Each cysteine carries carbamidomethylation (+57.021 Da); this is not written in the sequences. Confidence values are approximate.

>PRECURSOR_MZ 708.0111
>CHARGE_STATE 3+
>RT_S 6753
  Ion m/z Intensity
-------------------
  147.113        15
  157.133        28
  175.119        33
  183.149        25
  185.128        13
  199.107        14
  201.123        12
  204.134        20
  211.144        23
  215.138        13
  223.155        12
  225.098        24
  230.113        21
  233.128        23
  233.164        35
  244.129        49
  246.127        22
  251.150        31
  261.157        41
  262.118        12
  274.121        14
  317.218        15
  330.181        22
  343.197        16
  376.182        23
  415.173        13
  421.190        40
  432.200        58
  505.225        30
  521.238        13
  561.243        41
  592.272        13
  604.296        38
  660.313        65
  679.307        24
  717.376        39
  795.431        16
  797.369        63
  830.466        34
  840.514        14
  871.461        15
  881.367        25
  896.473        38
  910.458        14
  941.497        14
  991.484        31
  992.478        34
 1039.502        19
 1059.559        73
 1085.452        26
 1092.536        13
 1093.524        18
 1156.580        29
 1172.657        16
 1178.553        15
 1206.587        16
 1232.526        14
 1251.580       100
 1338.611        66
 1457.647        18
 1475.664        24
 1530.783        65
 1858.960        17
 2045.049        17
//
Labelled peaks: [(175.119, "y1"), (432.200, "y3"), (561.243, "y4"), (660.313, "y5"), (797.369, "y6"), (910.458, "y7"), (1039.502, "y8"), (1251.580, "y10"), (1338.611, "y11"), (1475.664, "y12"), (261.157, "b2"), (421.190, "b3"), (871.461, "b7"), (415.173, "y3-NH3"), (1457.647, "y12-H2O"), (233.164, "a2"), (592.272, "internal PDELH")]
Peptide call: LFCILHSPDELHVEPCR
Certainty: confident
Alternative assignments: none
Molecular formula: C93H144N26O27S2
Precursor error: -1.0 ppm
Share of listed intensity explained: 37%
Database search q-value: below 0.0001
Order taken from the database: L1-F2, P8-D9, P15-C16
Probably mixed in: VGYTHLLSVTQVPVRPFTHTQYER, charge 4, m/z 707.87; its peaks: y9 1178.553, y12 1530.783, y15 1858.960, y17 2045.049

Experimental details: Taxon: Schistosoma mansoni. Digestion was done with trypsin.